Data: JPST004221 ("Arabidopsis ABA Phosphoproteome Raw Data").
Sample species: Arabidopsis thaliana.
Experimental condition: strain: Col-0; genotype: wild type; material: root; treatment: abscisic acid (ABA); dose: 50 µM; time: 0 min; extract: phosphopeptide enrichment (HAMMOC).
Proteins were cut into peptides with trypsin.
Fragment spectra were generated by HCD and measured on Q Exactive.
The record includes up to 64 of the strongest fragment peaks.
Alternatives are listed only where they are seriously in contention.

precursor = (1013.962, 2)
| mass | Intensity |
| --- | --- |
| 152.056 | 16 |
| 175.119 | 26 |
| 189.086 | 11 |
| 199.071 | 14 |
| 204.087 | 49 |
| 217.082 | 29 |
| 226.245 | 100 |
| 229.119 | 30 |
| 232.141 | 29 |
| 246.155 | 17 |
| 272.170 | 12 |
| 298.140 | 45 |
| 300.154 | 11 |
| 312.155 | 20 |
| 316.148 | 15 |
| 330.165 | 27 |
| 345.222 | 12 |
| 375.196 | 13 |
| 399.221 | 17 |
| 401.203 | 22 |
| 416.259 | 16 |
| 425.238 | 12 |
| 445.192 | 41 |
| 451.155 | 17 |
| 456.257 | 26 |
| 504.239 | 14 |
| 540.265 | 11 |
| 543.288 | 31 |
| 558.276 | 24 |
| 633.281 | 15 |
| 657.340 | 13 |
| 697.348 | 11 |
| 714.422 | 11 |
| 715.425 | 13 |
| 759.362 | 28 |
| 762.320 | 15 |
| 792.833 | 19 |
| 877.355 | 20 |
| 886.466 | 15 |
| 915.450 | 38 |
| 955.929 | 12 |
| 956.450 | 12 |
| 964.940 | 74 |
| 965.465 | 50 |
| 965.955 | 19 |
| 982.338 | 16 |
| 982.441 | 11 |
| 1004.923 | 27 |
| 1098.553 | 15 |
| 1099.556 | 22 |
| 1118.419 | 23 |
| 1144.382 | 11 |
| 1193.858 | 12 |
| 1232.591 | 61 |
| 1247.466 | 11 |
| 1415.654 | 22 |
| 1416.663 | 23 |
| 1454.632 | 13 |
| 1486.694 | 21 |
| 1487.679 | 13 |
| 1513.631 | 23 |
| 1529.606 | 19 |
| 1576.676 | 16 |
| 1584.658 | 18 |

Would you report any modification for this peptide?
Affirmative: phosphorylation on S8.

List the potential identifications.
IDTIAGGS[Phospho]PGYGVSESPSPR (0.99)

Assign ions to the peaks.
175.119 = y1 | 272.170 = y2 | 456.257 = y4 | 543.288 = y5 | 759.362 = y7 | 915.450 = y9 | 1232.591 = y12 | 1513.631 = y15 | 1584.658 = y16 | 792.833 = y16++ | 229.119 = b2 | 330.165 = b3 | 1415.654 = y15-H3PO4 | 1486.694 = y16-H3PO4 | 312.155 = b3-H2O | 425.238 = b4-H2O | 697.348 = b8-H3PO4 | 298.140 = internal-VSE-H2O | 316.148 = internal-VSE | 401.203 = internal-DTIA | 1416.663 = y15-H3PO4 isotope

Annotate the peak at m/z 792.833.
m/z 792.833 is assigned as y16++, that is, the last 16 residues (AGGSPGYGVSESPSPR), charge 2+.